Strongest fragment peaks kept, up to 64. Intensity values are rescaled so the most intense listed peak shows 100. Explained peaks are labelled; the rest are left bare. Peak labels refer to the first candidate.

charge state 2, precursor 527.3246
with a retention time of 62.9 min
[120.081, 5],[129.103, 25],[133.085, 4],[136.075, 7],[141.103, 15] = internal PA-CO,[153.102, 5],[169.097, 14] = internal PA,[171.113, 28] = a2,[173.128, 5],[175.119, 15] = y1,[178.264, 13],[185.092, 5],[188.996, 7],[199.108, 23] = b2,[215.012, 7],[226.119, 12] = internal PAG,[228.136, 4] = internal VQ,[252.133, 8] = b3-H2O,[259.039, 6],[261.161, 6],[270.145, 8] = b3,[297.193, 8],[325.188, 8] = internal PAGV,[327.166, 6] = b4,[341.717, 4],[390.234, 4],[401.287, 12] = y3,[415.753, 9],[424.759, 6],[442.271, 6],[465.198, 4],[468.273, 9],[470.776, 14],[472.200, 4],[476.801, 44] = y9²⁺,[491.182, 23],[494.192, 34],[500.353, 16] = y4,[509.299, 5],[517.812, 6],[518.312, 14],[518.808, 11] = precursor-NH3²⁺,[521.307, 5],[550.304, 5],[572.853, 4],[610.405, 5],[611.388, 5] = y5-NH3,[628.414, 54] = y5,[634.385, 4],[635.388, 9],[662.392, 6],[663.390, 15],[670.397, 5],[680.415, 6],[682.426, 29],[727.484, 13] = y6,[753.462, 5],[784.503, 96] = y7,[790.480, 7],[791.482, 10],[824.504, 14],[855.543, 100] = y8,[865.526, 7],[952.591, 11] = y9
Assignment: TPAGVQVILR
Assignment confidence: 0.99
Monoisotopic mass: 1052.6342 Da; Precursor mass error: +0.4 ppm; Matched intensity: 57%; Taxon: Homo sapiens; Neutral mass: 1052.635 Da; Order not fixed by the main ion series: none

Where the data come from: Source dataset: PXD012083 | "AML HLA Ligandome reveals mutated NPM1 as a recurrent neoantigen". Origin (species): Homo sapiens. Cell lysis, HLA class I capture with W6/32 or HLA-DR capture with L243 on Protein A Sepharose, acetic acid elution, MWCO filtration, C18 StageTip desalting; nanoLC-MS/MS on in-house C18 columns, Orbitrap Elite (patients) or Fusion Lumos (cell lines). Recorded for this sample: clinical group: acute myeloid leukemia; extract: HLA-bound peptides (immunoprecipitation). Proteolytic digestion was not part of the sample preparation. Fragmentation technique: HCD.